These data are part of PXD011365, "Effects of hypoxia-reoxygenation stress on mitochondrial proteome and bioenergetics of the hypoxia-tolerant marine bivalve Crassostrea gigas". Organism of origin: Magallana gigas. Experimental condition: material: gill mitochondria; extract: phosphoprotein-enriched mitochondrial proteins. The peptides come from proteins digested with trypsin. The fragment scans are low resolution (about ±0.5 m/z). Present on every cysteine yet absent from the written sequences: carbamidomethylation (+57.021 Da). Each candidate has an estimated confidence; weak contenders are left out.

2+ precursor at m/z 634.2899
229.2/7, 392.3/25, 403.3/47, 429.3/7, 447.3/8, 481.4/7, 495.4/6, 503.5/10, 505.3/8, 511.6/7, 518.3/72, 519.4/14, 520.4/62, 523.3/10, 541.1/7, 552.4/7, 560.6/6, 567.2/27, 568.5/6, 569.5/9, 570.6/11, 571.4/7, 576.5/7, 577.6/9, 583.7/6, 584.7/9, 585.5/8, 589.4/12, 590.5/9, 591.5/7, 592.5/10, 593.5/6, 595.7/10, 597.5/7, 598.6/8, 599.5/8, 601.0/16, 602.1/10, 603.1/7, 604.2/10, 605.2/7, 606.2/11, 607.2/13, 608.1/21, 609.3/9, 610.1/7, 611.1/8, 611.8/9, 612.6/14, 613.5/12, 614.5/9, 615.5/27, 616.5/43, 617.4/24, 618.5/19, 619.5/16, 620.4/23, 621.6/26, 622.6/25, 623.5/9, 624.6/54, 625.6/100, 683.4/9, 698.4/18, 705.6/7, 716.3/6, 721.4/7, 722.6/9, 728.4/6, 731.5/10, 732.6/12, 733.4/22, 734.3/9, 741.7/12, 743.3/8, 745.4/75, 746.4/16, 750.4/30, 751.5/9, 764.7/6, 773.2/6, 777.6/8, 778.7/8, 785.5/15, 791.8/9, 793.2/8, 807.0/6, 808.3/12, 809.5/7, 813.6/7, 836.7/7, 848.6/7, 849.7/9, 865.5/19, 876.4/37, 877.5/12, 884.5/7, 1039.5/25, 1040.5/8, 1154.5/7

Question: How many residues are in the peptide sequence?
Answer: 11 residues long.

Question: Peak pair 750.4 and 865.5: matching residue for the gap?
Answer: A gap of 115.1 fits aspartate (D), residue mass 115.0.

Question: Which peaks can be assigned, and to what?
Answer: y4 at 403.3 | y5 +D at 518.3 | y7 +NL at 745.4 | y8 +M at 876.4 | y9 +Y at 1039.5 | y9^2+ at 520.4 | y10 +D at 1154.5 | b2 +ID at 229.2 | b3 +Y at 392.3 | b4 +M at 523.3 | b6 +NL at 750.4 | b7 +D at 865.5 | y7-17 at 728.4 | b4-18 at 505.3 | b6-17 at 733.4 | a4 at 495.4 | precursor-18^2+ at 625.6 | y5 isotope at 519.4 | b6-17 isotope at 734.3 | y7 isotope at 746.4 | b6 isotope at 751.5 | y8 isotope at 877.5 | y9 isotope at 1040.5

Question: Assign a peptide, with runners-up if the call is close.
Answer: IDYMNLDGGNR, 0.99

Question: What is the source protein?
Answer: EGF-like domain-containing protein (A0A8W8KVB9), residues 844 to 854 (shared; other genes: 6).

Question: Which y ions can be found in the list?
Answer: y4, y5, y7, y8, y9 and y10.

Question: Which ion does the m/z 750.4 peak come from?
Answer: The ion at m/z 750.4 is b6, corresponding to the first 6 residues (IDYMNL), charge 1+.